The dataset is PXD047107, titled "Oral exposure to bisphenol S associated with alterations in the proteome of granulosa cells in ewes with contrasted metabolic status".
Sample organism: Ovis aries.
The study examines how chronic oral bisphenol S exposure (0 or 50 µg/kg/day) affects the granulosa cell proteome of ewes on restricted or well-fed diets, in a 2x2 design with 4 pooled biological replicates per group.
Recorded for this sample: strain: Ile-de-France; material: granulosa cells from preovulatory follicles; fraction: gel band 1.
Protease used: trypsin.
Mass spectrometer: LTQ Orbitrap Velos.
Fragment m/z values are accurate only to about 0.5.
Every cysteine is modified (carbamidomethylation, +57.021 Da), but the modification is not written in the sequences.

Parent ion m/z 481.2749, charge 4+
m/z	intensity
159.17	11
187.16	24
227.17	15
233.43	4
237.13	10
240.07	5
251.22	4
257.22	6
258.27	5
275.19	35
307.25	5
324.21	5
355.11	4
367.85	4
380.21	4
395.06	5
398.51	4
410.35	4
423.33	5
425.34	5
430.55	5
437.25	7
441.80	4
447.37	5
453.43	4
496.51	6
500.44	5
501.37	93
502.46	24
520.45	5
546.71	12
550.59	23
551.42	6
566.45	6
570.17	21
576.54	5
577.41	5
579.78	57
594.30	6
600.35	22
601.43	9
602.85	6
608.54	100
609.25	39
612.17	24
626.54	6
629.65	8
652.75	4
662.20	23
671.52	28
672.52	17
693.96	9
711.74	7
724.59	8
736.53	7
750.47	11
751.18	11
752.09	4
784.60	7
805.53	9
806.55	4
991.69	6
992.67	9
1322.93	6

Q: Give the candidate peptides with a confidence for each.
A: {"VSVHLEASPAFLAVPEKK": 0.99}

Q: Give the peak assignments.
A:
mz,ion
159.17,a2
187.16,b2
251.22,y4++
257.22,y2-H2O
275.19,y2
423.33,b4
496.51,b10++
501.37,y4
502.46,y4 M+1
546.71,y15+++
550.59,y10++
570.17,b11++
579.78,y16+++
600.35,y5
601.43,y5 M+1
608.54,y17+++
626.54,b12++
629.65,y12++
662.20,b13++
671.52,y6
693.96,y13++
736.53,b7
750.47,y14++
784.60,y7
805.53,b8-H2O
806.55,b8-H2O M+1
991.69,b10
1322.93,b13

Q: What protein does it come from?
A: Alpha-2-macroglobulin (JEQ12_014972, A0A836D4P6), residues 832 to 849 (shared; other genes: 1).

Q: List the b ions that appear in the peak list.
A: b2, b4, b7, b10, b11, b12 and b13.

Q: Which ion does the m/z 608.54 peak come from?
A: m/z 608.54, ion y17+++, the last 17 residues (SVHLEASPAFLAVPEKK), charge 3+.